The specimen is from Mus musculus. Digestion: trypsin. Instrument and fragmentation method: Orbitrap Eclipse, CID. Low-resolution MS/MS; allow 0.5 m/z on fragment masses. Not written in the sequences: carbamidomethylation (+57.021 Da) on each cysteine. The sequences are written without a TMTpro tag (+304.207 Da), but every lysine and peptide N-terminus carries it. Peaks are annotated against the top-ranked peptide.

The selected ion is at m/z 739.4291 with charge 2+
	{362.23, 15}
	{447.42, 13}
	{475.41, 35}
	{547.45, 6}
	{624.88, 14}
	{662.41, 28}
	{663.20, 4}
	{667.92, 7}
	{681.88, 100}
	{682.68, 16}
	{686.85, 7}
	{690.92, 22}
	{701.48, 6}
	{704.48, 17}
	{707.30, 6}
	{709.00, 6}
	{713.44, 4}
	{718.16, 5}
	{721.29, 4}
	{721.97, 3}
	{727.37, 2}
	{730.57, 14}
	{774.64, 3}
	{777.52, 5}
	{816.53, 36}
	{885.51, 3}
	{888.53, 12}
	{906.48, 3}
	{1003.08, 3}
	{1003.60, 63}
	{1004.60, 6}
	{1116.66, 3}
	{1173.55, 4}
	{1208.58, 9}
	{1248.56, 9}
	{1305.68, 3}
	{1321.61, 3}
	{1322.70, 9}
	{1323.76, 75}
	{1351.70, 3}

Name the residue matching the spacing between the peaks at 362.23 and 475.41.
For a gap of 113.18, the match is leucine or isoleucine (L/I), with residue mass 113.08.

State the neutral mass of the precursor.
1476.844 Da, which is the difference m/z − 1.00728 multiplied by 2.

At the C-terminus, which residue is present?
P, proline.

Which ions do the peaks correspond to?
662.41 y3 | 777.52 y4 | 906.48 y5 | 1003.60 y6 | 1116.66 y7 | 362.23 b1 | 475.41 b2 | 701.48 b4 | 816.53 b5 | 624.88 b6^2+ | 681.88 b7^2+ | 888.53 y5-H2O | 447.42 a2 | 730.57 p-H2O^2+ | 1004.60 y6 isotope

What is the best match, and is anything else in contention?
{"GIPEDKNP": "99%"}

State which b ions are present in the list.
b1, b2, b4, b5, b6 and b7.

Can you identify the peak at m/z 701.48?
What appears at m/z 701.48 is b4, namely the first 4 residues (GIPE), charge 1+.

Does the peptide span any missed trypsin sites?
1 left uncut: after K6.

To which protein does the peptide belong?
Guanine nucleotide-binding protein G(I)/G(S)/G(O) subunit gamma-11 (Gng11, P61953), residues 56 to 63 (not unique: other genes encoding it, 2).